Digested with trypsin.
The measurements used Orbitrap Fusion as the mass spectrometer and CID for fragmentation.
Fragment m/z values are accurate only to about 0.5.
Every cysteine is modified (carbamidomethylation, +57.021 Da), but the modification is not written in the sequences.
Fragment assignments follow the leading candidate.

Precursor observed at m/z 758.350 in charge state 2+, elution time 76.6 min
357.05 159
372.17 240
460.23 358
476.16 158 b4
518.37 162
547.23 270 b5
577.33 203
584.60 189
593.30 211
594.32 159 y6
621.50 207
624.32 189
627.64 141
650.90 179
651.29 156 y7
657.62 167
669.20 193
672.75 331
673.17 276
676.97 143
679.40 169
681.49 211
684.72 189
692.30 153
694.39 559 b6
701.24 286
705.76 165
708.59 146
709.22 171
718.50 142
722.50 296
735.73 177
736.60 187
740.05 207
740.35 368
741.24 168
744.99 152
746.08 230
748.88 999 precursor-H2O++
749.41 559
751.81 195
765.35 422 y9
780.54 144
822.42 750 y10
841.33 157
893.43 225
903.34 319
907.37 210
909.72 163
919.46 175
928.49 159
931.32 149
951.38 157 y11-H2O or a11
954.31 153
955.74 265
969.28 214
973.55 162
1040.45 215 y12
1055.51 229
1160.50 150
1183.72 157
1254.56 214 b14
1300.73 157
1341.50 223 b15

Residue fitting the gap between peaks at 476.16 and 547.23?
The residue mass of alanine (A) is 71.04, which matches the gap of 71.07.

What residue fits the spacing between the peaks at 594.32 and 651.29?
Observed 56.97, residue mass 57.02, matched to glycine (G).

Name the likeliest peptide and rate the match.
  AFQEAFGGGGGGFASR	99%

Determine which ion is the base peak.
For m/z 748.88, the assignment is precursor-H2O++: the whole peptide after loss of water.